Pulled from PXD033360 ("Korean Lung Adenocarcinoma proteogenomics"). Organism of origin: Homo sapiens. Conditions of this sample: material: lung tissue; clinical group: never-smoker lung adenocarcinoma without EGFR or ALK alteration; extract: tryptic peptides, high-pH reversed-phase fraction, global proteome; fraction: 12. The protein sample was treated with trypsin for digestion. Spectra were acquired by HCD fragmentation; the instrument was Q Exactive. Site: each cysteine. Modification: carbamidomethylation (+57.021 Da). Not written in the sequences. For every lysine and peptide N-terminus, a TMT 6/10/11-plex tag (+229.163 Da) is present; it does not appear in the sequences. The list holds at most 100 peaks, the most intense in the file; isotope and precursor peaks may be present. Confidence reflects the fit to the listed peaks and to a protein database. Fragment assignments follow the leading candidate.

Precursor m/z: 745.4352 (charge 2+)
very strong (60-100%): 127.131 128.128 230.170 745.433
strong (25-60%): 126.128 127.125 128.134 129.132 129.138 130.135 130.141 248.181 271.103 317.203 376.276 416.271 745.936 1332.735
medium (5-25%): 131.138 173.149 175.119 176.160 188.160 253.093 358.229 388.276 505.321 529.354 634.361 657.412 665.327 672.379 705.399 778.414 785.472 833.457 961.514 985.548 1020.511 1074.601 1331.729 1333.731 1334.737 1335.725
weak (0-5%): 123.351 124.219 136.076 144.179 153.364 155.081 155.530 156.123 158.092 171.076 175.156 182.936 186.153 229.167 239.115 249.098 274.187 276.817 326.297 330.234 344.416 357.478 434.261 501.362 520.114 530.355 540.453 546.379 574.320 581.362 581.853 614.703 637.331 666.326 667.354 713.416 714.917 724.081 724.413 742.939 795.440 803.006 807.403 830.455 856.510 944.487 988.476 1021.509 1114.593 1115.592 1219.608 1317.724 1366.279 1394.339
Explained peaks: 376.28 y1 | 505.32 y2 | 634.36 y3 | 705.40 y4 | 833.46 y5 | 961.51 y6 | 1074.60 y7 | 317.20 b1 | 416.27 b2 | 529.35 b3 | 657.41 b4 | 785.47 b5 | 856.51 b6 | 985.55 b7 | 1114.59 b8 | 944.49 y6-NH3 | 388.28 a2 | 501.36 a3 | 745.43 precursor++ | 230.17 cleaved tag | 126.13 reporter ion | 127.13 reporter ion | 127.13 reporter ion | 128.13 reporter ion | 128.13 reporter ion | 129.13 reporter ion | 129.14 reporter ion | 130.14 reporter ion | 130.14 reporter ion | 131.14 reporter ion | 530.36 b3 M+1 | 745.94 precursor++ M+1 | 1115.59 b8 M+1
Rank 1: SVIQQAEEK
Probability: 99%
Modifications: only the fixed ones
Precursor mass error: +0.3 ppm
Matched intensity: 70%
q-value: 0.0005
Species: Homo sapiens
Precursor neutral mass: 1488.856 Da
Residues whose order the peaks leave open: none